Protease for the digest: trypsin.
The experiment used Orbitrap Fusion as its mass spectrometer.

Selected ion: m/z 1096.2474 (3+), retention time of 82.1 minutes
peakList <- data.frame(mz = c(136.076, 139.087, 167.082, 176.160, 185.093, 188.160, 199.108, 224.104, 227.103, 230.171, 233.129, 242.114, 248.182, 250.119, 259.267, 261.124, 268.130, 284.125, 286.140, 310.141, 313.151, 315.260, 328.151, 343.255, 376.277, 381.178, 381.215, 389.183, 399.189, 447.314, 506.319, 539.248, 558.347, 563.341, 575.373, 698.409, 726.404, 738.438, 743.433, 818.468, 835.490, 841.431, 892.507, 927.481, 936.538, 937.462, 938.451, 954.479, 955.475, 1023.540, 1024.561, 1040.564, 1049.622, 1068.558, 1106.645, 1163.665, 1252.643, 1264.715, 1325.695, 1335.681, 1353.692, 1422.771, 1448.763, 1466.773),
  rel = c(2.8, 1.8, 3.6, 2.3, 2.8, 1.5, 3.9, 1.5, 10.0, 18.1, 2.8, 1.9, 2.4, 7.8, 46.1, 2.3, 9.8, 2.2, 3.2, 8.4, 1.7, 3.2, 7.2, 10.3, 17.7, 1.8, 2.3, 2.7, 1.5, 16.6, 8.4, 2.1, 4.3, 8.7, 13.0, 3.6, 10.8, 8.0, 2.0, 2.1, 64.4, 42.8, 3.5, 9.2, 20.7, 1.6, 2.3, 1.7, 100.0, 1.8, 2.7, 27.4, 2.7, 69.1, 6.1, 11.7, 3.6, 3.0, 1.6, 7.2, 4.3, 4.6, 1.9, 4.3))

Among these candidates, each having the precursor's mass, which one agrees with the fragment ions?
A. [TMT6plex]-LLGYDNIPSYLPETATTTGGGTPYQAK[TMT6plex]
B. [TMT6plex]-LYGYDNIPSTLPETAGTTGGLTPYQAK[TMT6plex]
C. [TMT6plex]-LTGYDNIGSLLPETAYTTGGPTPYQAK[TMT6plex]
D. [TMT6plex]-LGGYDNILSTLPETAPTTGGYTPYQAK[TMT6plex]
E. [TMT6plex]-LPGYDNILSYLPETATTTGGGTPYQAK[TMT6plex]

Best fit: B

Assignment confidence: 99%
Peak assignments: 376.277 is y1, 447.314 is y2, 575.373 is y3, 738.438 is y4, 835.490 is y5, 936.538 is y6, 1049.622 is y7, 1106.645 is y8, 1163.665 is y9, 1264.715 is y10, 1422.771 is y12, 343.255 is b1, 506.319 is b2, 563.341 is b3, 726.404 is b4, 841.431 is b5, 955.475 is b6, 1068.558 is b7, 1252.643 is b9, 1353.692 is b10, 1466.773 is b11, 558.347 is y3-NH3, 818.468 is y5-NH3, 937.462 is b6-H2O, 938.451 is b6-NH3, 1335.681 is b10-H2O, 1448.763 is b11-H2O, 315.260 is a1, 698.409 is a4, 927.481 is a6, 1040.564 is a7, 1325.695 is a10, 167.082 is PS-H2O internal, 185.093 is PS internal, 199.108 is TP internal, 227.103 is PE internal, 233.129 is PY-CO internal, 261.124 is PY internal, 268.130 is PST-H2O internal, 286.140 is PST internal, 310.141 is PET-H2O internal, 328.151 is PET internal, 389.183 is PYQ internal, 399.189 is PETA internal, 136.076 is imm Y, 230.171 is cleaved tag